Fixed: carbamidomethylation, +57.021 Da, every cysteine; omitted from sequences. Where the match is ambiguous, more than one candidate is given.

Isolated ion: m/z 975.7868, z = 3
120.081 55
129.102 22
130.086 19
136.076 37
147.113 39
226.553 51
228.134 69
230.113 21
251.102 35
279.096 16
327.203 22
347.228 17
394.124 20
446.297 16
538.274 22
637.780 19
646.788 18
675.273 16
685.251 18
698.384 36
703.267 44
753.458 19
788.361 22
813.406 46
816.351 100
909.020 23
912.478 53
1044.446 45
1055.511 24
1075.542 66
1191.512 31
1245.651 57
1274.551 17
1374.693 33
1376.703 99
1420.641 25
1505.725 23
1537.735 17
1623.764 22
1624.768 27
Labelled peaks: y1 +K at 147.113 | y3 +TV at 347.228 | y4 +V at 446.297 | y6 +HD at 698.384 | y7 +D at 813.406 | y8 +V at 912.478 | y9 +Y at 1075.542 | y9 2+ at 538.274 | y11 +GL at 1245.651 | y12 +E at 1374.693 | y13 +M at 1505.725 | y18 2+ at 1055.511 | b2 +DY at 279.096 | b3 +D at 394.124 | b6 +ATH at 703.267 | b7 +L at 816.351 | b9 +PM at 1044.446 | b10 +F at 1191.512 | b11 2+ +T at 646.788 | y1-H2O at 129.102 | y1-NH3 at 130.086 | b6-H2O at 685.251 | b11-H2O at 1274.551 | b11-H2O 2+ at 637.780 | a2 at 251.102 | a6 at 675.273 | a7 at 788.361 | internal TQ at 230.113 | imm F at 120.081 | imm Y at 136.076
Candidate: DYDATHLPMFTQMEGLYVDHDVTVK - confident, 99%
Modifications: none
Molecular formula: C130H193N31O42S2
Explained intensity: 72%
Bonds covered: 17 of 24
From protein: Phenylalanine--tRNA ligase alpha subunit (pheS, H9UCV2)
Residues: 205-229
Measured neutral mass: 2924.339 Da
Stretches of unproven order: D1-Y2, A4-H6, P8-M9, G15-L16, H20-D21, T23-V24

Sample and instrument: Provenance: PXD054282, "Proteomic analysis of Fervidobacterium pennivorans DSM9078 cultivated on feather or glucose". Sample from Fervidobacterium pennivorans DSM 9078. Recorded for this sample: strain: DSM 9078; genome: CP003260. Peptides were produced with trypsin as the protease. Measurements were performed with Orbitrap Exploris 480 as the instrument.